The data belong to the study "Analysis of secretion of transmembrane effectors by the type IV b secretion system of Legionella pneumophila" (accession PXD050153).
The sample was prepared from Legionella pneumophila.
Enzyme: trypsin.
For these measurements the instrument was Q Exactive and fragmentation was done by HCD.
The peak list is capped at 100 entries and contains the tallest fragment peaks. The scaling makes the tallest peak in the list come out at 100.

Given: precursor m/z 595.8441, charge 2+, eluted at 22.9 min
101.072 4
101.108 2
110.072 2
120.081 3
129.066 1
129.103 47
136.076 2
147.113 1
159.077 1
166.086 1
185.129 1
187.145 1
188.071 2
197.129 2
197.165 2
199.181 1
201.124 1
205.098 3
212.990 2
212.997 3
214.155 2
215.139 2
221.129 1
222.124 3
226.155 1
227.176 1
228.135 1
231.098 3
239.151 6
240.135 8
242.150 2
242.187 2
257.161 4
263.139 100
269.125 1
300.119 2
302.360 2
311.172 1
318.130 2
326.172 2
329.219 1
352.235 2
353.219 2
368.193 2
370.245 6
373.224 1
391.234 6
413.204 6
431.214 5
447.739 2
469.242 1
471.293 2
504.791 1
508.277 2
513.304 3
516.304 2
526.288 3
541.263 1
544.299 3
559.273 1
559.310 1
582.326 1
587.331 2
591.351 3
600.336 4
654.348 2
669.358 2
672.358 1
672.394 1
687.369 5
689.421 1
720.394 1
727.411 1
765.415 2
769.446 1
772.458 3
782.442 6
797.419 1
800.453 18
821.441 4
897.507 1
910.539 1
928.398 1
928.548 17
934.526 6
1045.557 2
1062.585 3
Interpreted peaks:
147.113 → y1
391.234 → y3
242.150 → b2
559.273 → b5
672.358 → b6
800.453 → b7
897.507 → b8
129.103 → y1-H2O
373.224 → y3-H2O
326.172 → b3-NH3
541.263 → b5-H2O
654.348 → b6-H2O
782.442 → b7-H2O
101.072 → a1
214.155 → a2
772.458 → a7
587.331 → precursor-NH3++
101.108 → imm K
120.081 → imm F
Best hit: QITESLKPFK
Conf.: 0.75
Runners-up: none
Observed mass: 1189.674 Da